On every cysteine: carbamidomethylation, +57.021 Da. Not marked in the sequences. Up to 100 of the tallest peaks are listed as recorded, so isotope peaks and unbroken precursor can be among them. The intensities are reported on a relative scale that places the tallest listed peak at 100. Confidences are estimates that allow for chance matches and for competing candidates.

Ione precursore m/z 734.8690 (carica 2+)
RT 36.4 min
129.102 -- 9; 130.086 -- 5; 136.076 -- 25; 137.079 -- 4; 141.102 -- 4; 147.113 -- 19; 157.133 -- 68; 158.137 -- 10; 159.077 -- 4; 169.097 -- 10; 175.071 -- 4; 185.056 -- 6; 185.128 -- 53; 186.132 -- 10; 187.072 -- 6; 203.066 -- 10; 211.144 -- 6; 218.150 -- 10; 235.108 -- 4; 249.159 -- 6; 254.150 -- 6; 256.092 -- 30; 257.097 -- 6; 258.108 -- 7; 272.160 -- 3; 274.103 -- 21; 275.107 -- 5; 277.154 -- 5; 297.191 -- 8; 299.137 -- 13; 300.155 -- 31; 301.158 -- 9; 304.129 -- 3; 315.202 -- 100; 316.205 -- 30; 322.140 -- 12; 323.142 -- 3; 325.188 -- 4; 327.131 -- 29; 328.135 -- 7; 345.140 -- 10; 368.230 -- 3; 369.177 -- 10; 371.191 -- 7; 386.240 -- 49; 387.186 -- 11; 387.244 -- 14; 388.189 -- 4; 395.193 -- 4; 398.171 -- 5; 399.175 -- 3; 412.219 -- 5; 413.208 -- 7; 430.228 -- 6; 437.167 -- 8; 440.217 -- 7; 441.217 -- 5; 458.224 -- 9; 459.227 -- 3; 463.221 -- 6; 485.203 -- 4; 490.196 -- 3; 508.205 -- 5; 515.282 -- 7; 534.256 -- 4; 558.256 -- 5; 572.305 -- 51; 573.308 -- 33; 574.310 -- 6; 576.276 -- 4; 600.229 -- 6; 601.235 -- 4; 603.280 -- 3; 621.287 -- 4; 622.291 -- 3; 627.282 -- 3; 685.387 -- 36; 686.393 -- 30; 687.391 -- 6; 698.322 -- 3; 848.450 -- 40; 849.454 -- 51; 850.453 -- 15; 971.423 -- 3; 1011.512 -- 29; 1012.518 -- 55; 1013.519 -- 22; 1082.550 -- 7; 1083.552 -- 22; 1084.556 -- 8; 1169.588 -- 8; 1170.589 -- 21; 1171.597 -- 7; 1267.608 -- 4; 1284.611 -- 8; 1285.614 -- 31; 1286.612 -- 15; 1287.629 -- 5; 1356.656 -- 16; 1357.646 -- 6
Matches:
1) LADSAYYIGEAPAK [99%]
Mods: none
Monoisotopic mass: 1467.7246 Da
Error: -0.8 ppm
Intensity explained: 74%
Organism: Legionella pneumophila
Observed mass: 1467.723 Da
Stretches of unproven order: L1-A2
Fragment assignments: 315.202: y3, 157.133: a2, 185.128: b2, 572.305: y6, 386.240: y4, 848.450: y8, 685.387: y7, 573.308: y6+i, 300.155: b3, 256.092: int(ADS-18), 316.205: y3+i, 686.393: y7+i, 1011.512: y9, 327.131: int(YY), 136.076: Imm-Y, 274.103: int(ADS), 147.113: y1, 387.244: y4+i, 299.137: int(YY-28), 322.140: int(SAY), 387.186: b4, 345.140: int(ADSA), 158.137: a2+i, 169.097: int(AP), 218.150: y2, 186.132: b2+i, 203.066: int(DS), 369.177: b4-18, 458.224: b5, 129.102: y1-18, 301.158: b3+i, 1284.611: y12, 297.191: y3-18, 1169.588: y11, 437.167: int(DSAY), 371.191: int(IGEA), 1082.550: y10, 515.282: y5, 440.217: b5-18, 328.135: int(YY)+i, 258.108: int(GEA), 687.391: y7+2i, 187.072: int(AD), 257.097: int(ADS-18)+i, 185.056: int(DS-18), 249.159: int(YI-28), 430.228: a5, 574.310: y6+2i, 463.221: int(YIGE), 277.154: int(YI), 275.107: int(ADS)+i, 130.086: y1-17, 398.171: int(AYY), 388.189: b4+i, 235.108: int(AY), 175.071: int(DS-28), 159.077: int(SA), 137.079: Imm-Y+i, 485.203: int(SAYY), 621.287: b6, 141.102: int(AP-28), 459.227: b5+i, 272.160: a3, 603.280: b6-18, 368.230: y4-18, 323.142: int(SAY)+i, 304.129: int(SAY-18)

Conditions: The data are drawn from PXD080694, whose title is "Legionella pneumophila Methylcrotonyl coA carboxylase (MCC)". Organisms in this study: Legionella pneumophila subsp. pneumophila and Legionella pneumophila subsp. pneumophila str. Philadelphia 1. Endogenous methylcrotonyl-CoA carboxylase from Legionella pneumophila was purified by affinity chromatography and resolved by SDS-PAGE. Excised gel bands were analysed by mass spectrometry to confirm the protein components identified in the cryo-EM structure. The sample: strain: Philadelphia 1 (ATCC 33152); extract: StrepXT affinity purification, SDS-PAGE gel band. Peptides were produced with trypsin as the protease. Instrument for these spectra: Orbitrap Exploris 240.